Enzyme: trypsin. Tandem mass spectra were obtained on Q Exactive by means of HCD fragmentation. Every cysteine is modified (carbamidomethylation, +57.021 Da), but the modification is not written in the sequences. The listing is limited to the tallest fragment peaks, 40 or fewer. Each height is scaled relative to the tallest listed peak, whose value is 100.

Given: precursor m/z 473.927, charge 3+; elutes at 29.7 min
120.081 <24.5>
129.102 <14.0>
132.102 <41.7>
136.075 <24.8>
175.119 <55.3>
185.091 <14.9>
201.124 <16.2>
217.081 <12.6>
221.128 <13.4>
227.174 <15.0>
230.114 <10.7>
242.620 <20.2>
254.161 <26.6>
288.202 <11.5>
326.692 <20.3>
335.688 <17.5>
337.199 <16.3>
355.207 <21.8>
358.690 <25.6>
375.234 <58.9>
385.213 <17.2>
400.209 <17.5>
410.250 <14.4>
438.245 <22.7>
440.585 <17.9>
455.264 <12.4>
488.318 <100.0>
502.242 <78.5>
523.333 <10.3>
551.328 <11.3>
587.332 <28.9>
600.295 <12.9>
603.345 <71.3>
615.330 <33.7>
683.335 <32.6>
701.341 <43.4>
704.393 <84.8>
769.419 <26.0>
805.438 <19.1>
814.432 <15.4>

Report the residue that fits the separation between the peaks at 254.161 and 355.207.
Measured gap 101.046 versus residue mass 101.048: a match to threonine (T).

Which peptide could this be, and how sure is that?
RPTM(+15.99)LTTDLSLR, 0.99

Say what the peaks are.
y1 175.119
internal-LS 201.124
internal-TD 217.081
b4-H2O^2+ 242.620
b2 254.161
y2 288.202
b3-H2O 337.199
b3 355.207
b6^2+ 358.690
y3 375.234
b7-H2O^2+ 400.209
b4-CH4SO 438.245
y4 488.318
b4 502.242
b5-CH4SO 551.328
a5 587.332
y5 603.345
b5 615.330
y6 704.393
y7 805.438

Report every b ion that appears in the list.
b2, b3, b4, b5 and b6.

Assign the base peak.
m/z 488.318 is identified as y4, representing the last 4 residues (LSLR), charge 1+.

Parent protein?
Catalase-peroxidase (katG, A0A2J8CR15), residues 385 to 396.

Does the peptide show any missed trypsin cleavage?
No site was missed.